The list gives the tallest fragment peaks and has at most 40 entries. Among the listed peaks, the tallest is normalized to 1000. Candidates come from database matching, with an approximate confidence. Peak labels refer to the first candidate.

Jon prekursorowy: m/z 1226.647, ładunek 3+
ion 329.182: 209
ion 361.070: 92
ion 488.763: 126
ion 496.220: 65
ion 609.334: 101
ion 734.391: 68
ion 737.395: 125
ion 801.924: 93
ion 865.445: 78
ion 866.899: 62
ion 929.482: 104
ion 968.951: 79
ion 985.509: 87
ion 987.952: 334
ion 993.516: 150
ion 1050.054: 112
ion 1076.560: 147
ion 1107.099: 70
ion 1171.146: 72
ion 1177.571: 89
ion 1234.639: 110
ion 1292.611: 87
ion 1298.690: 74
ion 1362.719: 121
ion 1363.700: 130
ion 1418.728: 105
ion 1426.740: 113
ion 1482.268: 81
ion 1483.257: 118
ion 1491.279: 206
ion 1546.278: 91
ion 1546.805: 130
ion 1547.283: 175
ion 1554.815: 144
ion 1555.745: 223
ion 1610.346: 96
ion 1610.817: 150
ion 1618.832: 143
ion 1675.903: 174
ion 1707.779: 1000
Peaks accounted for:
734.39 y6
488.76 y8++
609.33 y10++
737.40 y12++
865.45 y14++
929.48 y15++
993.52 y16++
1050.05 y17++
1298.69 y21++
1362.72 y22++
1426.74 y23++
1554.82 y25++
1618.83 y26++
329.18 b3
1482.27 y24-NH3++
1546.28 y25-NH3++
Peptide call: SLQIQQQQQQQQLLQQQQQQQILESTTRNR
ID confidence: 99%
Elemental formula: C151H257N53O54
Monoisotopic mass: 3676.8993 Da
Explained intensity: 32%
Bonds covered: 14 of 29
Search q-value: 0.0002
Species: Dictyostelium discoideum
Neutral mass: 3676.919 Da

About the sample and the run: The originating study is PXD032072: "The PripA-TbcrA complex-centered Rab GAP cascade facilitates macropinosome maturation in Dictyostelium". Origin (species): Dictyostelium discoideum. Anti-GFP immunoprecipitation from cell lysates, SDS-PAGE, lane cut into three slices, in-gel trypsin digestion; Easy-nLC1000 C18 120 min gradient, Q Exactive top-15 DDA HCD. Digestion was done with trypsin. Spectra were acquired by HCD fragmentation; the instrument was Q Exactive.